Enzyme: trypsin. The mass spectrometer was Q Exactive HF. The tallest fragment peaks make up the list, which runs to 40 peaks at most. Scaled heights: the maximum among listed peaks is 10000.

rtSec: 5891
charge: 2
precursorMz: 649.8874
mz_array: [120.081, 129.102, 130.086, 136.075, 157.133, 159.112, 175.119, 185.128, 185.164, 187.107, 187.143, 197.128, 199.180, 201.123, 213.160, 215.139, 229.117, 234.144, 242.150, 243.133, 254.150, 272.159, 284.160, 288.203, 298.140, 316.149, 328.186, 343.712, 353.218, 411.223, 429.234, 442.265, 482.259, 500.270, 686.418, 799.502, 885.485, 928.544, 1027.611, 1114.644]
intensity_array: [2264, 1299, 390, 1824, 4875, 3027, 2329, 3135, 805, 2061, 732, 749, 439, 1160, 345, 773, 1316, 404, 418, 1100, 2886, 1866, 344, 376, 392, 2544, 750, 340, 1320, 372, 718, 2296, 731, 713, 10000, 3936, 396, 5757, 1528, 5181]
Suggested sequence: AISVELPTTIVR
Certainty: almost certain
Runners-up: none found
Modifications: none | Calculated mass: 1297.7606 Da | Share of listed intensity explained: 84% | Cleavages seen: 6 of 11 | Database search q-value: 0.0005
Ion assignments:
- 686.418: y6
- 928.544: y8
- 1114.644: y10
- 157.133: a2
- 799.502: y7
- 185.128: b2
- 159.112: internal SV-CO
- 254.150: b3-H2O
- 316.149: internal SVE
- 175.119: y1
- 187.107: internal SV
- 272.159: b3
- 1027.611: y9
- 353.218: b4-H2O
- 229.117: internal VE
- 201.123: internal IS
- 243.133: internal EL
- 185.164: internal IV-CO
- 215.139: internal TI
- 197.128: internal TI-H2O
- 187.143: internal TI-CO
- 482.259: b5-H2O
- 429.234: internal ISVE
- 500.270: b5
- 298.140: internal SVE-H2O
- 213.160: internal IV
- 343.712: y6^2+